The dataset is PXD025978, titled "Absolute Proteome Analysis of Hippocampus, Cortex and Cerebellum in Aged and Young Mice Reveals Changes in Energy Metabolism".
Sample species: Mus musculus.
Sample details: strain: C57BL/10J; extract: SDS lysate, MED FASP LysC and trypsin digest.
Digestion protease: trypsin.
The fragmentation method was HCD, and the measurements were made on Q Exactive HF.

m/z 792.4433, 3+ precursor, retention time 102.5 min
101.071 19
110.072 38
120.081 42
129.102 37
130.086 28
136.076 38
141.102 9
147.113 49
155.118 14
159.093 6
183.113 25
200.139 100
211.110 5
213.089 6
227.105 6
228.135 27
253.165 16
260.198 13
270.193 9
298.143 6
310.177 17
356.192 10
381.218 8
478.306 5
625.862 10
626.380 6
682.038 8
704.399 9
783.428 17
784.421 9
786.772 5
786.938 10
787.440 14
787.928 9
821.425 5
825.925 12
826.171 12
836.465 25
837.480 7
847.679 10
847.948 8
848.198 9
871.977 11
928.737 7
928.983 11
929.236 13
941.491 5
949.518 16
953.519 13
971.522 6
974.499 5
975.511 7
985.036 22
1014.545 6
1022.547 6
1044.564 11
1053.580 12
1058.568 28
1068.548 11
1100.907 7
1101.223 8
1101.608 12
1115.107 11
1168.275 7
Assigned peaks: 120.08 imm F | 129.10 y1-H2O | 130.09 y1-NH3 | 147.11 y1 | 253.17 b2-NH3 | 260.20 y2 | 270.19 b2 | 298.14 int PEA | 478.31 y4 | 704.40 y6 | 786.77 prec-NH3^3+ | 786.94 b13^2+ | 787.44 b13^2+ isotope | 825.93 y14-NH3^2+ | 836.47 b14^2+ | 949.52 b16^2+ | 985.04 b17^2+ | 1044.56 y18-H2O^2+ | 1053.58 y18^2+ | 1058.57 b18^2+ | 1115.11 b19^2+
Best hit: IRPVIERTFPFSEVPEAFLK
Confidence in the match: probable, 90%
Alternatives: none close
Calculated mass: 2374.3049 Da | Share of listed intensity explained: 40% | Backbone bonds with an ion: 7 of 19 | From protein: NAD(P)H oxidoreductase RTN4IP1, mitochondrial (Rtn4ip1, Q924D0)